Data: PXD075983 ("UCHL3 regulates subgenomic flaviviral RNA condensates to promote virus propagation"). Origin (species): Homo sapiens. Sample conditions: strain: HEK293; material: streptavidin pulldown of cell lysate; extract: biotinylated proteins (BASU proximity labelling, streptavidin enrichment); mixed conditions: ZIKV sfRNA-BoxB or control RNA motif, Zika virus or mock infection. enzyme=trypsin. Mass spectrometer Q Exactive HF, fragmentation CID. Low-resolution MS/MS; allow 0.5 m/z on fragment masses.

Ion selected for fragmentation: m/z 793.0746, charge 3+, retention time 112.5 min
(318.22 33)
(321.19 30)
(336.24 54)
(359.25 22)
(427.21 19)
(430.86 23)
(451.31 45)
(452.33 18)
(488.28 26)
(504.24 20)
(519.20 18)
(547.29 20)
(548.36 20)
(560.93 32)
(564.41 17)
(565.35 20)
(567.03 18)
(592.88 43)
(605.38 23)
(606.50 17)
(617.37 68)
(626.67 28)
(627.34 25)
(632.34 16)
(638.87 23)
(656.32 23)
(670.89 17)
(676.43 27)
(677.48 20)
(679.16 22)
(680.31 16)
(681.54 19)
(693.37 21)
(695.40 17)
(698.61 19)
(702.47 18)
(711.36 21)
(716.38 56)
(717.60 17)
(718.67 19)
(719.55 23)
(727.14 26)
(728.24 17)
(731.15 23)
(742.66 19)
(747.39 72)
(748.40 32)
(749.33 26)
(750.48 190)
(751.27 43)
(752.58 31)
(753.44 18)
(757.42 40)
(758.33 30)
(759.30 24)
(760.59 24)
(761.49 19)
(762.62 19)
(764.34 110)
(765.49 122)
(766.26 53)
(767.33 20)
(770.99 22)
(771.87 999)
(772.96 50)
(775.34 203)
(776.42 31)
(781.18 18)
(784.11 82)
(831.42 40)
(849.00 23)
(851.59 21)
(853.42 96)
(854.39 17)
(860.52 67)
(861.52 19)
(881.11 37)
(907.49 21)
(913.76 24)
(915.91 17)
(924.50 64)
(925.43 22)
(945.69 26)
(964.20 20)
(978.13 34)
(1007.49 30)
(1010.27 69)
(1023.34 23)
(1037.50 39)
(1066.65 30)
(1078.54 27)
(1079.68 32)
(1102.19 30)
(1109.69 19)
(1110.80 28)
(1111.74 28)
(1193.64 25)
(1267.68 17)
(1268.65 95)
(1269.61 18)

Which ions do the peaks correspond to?
359.25: y3 +LAR | 488.28: y4 +E | 617.37: y5 +E | 716.38: y6 +V | 853.42: y7 +H | 924.50: y8 +A | 1037.50: y9 +L | 592.88: y10^2+ +M(+15.99) | 851.59: y15^2+ | 676.43: b3 +(+304.21)-LEE | 747.39: b4 +A | 860.52: b5 +L | 1007.49: b6 +M(+15.99) | 1078.54: b7 +A | 1193.64: b8 +D | 831.42: b12^2+ | 1066.65: b16^2+ | 1102.19: b17^2+ +A | 750.48: y13-18^2+ | 748.40: b4 isotope | 854.39: y7 isotope | 861.52: b5 isotope | 925.43: y8 isotope

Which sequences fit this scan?
(+304.21)-LEEALM(+15.99)ADM(+15.99)LAHVEELAR
ID confidence: 99%

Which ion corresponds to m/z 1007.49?
The peak at m/z 1007.49 is b6: the first 6 residues (LEEALM), charge 1+.

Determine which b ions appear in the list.
b3, b4, b5, b6, b7, b8, b12, b16 and b17.

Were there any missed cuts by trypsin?
Count: 0.